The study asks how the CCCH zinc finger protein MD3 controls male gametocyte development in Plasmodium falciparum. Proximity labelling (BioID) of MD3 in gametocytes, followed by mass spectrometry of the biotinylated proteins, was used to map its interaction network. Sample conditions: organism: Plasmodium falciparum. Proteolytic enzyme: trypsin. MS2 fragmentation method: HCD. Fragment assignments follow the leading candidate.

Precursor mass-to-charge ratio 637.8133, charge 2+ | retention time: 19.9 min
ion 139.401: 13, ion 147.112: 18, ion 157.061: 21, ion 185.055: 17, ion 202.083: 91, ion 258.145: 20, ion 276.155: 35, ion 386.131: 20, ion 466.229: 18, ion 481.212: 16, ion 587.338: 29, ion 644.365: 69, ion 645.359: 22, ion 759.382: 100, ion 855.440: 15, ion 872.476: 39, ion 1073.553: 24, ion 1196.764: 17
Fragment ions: y1 147.112, y2 276.155, y5 587.338, y6 644.365, y7 759.382, y8 872.476, y10 1073.553, b2 202.083, y2-18 258.145, y8-17 855.440, b2-17 185.055, b4-17 386.131
Putative peptide: SNSNIDGPTIEK - very strong, 99%
PTMs: none | Formula: C52H87N15O22 | Theoretical neutral mass: 1273.6150 Da | Matched intensity: 82% | Bond coverage: 7 of 11 | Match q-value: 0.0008 | Precursor neutral mass: 1273.612 Da | Stretches of unproven order: S1-N2, S3-N4, P8-I10